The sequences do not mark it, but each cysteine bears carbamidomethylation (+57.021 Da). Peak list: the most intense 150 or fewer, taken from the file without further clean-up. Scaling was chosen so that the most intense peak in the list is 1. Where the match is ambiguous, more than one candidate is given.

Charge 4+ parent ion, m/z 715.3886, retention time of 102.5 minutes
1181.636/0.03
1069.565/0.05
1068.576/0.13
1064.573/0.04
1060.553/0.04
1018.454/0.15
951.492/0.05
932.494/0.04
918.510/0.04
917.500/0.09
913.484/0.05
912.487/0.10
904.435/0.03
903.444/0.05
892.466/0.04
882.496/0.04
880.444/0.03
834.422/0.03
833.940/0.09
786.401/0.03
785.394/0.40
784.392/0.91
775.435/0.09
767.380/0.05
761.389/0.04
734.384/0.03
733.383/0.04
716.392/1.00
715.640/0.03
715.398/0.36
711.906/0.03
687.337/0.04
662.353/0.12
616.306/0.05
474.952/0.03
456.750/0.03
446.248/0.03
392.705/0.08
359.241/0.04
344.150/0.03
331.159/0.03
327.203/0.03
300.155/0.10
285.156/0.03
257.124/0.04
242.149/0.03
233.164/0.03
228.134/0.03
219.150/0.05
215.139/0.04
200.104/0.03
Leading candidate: ALSDKFIAAFKEDVAALGVKPATENPR
Conf.: 90%
Mass error: -3.0 ppm; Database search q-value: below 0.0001; Organism: Streptococcus mutans; Observed mass: 2857.525 Da
What each peak is:
int VAA 242.149
int SDK 331.159
y(7)++ 392.705
y(8)++ 456.750
y(5) 616.306
b(6) 662.353
y(6) 687.337
y(14)++ 711.906
b(7) 775.435
y(7) 784.392
y(7) isotope 785.394
y(7) 2nd isotope 786.401
y(16)++ 833.940
y(8) 912.487
y(8) isotope 913.484
b(9) 917.500
b(9) isotope 918.510
b(10) 1064.573
y(10) 1068.576

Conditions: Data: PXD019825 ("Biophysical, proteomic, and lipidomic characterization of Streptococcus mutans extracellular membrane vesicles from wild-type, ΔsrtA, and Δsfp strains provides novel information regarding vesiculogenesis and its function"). Sample source (organism): Streptococcus mutans serotype C. Sample details: material: cytoplasmic membrane; medium: Terleckyj defined medium; genotype: srtA deletion. Peptides were produced with trypsin as the protease. Spectra from Q Exactive HF.